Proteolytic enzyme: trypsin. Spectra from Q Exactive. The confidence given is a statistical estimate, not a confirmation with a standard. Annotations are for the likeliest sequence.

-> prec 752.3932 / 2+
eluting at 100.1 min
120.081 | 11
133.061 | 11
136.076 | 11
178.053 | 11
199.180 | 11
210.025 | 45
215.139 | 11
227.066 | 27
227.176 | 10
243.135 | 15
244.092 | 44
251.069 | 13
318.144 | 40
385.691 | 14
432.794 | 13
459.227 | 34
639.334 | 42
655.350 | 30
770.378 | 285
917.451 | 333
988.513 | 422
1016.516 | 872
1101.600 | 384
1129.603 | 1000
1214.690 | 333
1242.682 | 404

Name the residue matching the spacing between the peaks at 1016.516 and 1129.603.
That is a gap of 113.087, so it matches leucine or isoleucine (L/I) (residue mass 113.084).

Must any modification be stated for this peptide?
No, there is none to report.

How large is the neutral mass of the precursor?
1502.772 Da, calculated as (m/z − 1.00728) × 2.

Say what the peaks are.
120.081,immonium F
133.061,y1
199.180,int(LL-28)
215.139,int(LE-28)
227.176,int(LL)
243.135,int(LE)
244.092,y2-18
385.691,b7^2
459.227,b8^2
655.350,b6
770.378,b7
917.451,b8
988.513,a9
1016.516,b9
1101.600,a10
1129.603,b10
1214.690,a11
1242.682,b11

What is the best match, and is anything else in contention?
- DRVGVQDFVLLEN, 0.99